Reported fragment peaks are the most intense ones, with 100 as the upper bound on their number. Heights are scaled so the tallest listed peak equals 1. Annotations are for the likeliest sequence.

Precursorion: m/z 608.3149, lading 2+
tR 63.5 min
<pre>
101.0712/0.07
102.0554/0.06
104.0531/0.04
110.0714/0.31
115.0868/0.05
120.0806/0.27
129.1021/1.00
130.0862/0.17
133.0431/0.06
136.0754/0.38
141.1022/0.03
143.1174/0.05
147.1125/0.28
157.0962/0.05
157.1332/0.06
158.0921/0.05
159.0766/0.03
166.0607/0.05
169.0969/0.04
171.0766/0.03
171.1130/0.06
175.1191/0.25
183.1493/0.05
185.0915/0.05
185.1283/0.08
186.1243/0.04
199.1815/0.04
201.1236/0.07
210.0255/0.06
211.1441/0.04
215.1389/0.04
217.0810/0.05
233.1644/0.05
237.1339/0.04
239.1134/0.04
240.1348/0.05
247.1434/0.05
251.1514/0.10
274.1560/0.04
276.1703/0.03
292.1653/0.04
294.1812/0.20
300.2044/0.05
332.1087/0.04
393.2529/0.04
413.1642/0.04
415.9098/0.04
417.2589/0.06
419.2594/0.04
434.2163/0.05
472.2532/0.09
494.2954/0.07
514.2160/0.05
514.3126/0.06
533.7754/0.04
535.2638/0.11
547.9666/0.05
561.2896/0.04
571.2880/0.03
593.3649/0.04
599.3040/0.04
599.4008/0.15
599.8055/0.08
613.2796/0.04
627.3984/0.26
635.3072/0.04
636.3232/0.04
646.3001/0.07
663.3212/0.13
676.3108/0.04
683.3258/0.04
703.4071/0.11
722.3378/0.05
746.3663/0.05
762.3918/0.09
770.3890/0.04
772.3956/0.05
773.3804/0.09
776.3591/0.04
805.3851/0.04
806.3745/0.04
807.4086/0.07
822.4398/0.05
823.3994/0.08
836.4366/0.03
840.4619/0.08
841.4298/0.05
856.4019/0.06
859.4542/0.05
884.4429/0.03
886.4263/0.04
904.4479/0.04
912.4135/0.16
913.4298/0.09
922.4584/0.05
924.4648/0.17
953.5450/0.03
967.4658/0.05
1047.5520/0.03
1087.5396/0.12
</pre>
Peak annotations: 120.0806 -> immonium F, 129.1021 -> y1-H2O, 130.0862 -> y1-NH3, 136.0754 -> immonium Y, 147.1125 -> y1, 274.1560 -> b2-H2O, 276.1703 -> y2-H2O, 292.1653 -> b2, 294.1812 -> y2, 332.1087 -> int TDD, 393.2529 -> y3, 494.2954 -> y4, 535.2638 -> b9(2+), 593.3649 -> y5, 599.3040 -> precursor-H2O(2+), 599.8055 -> precursor-NH3(2+), 722.3378 -> b6, 805.3851 -> b7-H2O, 904.4479 -> b8-H2O, 922.4584 -> b8, 924.4648 -> y8, 1087.5396 -> y9
Suggested sequence: KYTDDVTVFK (almost certain, 99%)
Modifications: none
Elemental formula: C56H86N12O18
Calculated monoisotopic mass: 1214.6183 Da
Matched intensity: 40%
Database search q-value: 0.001
Protein match: Protein disulfide-isomerase (DPMN_114495, A0A9D4QRL5)
Location: 211-220
Order taken from the database: T3-D5

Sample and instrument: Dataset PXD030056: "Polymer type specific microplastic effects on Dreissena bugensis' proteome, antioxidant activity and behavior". Species: Dreissena rostriformis bugensis. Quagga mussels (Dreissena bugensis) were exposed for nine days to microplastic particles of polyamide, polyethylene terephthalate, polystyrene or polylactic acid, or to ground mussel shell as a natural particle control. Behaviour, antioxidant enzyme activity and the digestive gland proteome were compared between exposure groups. Sample conditions: material: digestive gland. Proteins were cut into peptides with trypsin. The measurements were made on Q Exactive HF-X.